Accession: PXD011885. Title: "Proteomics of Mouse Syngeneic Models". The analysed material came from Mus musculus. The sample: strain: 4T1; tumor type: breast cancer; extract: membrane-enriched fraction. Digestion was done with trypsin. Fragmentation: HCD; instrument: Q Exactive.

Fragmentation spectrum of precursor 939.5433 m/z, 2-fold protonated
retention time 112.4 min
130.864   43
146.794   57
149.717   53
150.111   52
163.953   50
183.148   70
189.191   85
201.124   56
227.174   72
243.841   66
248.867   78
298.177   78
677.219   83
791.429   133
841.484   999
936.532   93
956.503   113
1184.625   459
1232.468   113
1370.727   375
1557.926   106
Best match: LLAPLSVDIDPTIQQVR
Confidence: 90%
Modified residues: none | Elemental formula: C84H144N22O26 | Calculated mass: 1877.0622 Da | Precursor error: +5.2 ppm | Share of listed intensity explained: 65% | Cleavages seen: 5 of 16 | Protein: Keratin, type II cytoskeletal 7 (Krt7, Q9DCV7) | Position in protein: 66-82 | Specificity: one end was not made by the enzyme
Peaks accounted for:
b2 227.174
int PLS 298.177
y7 841.484
y8 956.503
y10 1184.625
y12 1370.727